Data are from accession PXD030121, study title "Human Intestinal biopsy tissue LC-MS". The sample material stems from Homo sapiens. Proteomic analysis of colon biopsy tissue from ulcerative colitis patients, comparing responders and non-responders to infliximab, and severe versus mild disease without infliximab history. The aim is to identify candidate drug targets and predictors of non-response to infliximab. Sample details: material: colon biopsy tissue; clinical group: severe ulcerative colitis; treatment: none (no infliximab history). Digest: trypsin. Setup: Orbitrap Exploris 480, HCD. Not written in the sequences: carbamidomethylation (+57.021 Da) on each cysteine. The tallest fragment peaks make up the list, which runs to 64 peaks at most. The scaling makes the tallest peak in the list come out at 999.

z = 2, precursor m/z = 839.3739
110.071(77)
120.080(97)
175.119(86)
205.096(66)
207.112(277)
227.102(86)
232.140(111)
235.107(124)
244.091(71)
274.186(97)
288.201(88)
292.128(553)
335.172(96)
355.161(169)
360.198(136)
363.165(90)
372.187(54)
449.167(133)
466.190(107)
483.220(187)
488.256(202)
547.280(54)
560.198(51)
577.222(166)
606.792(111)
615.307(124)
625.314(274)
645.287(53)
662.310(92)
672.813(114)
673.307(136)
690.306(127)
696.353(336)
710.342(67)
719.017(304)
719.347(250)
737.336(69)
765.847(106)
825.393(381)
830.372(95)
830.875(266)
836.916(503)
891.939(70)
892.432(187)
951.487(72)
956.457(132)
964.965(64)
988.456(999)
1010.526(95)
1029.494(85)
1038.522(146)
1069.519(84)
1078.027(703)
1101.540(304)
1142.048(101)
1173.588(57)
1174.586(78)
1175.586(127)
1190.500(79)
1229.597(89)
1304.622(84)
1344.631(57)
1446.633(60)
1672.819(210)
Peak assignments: 175.12 -> y1 | 232.14 -> y2 | 360.20 -> y3 | 488.26 -> y4 | 625.31 -> y5 | 696.35 -> y6 | 825.39 -> y7 | 988.46 -> y8 | 1101.54 -> y9 | 1229.60 -> y10 | 615.31 -> y10(2+) | 1344.63 -> y11 | 672.81 -> y11(2+) | 737.34 -> y12(2+) | 765.85 -> y13(2+) | 205.10 -> b2 | 449.17 -> b4 | 577.22 -> b5 | 690.31 -> b6 | 1190.50 -> b10 | 1446.63 -> b12 | 606.79 -> y10-NH3(2+) | 560.20 -> b5-NH3 | 662.31 -> a6 | 830.37 -> precursor-H2O(2+) | 830.88 -> precursor-NH3(2+) | 244.09 -> internal DQ | 110.07 -> imm H | 120.08 -> imm F
Peptide matches:
1. FGEDQIYEAHQQGR - high, 90%
Mods: none
Formula: C72H104N22O25
Monoisotopic mass: 1676.7543 Da
Precursor error: -12.5 ppm
Backbone bonds with an ion: 13 of 13
Protein: Marginal zone B- and B1-cell-specific protein (MZB1, Q8WU39)
Taxon: Homo sapiens
Cleavage: one end was not made by the enzyme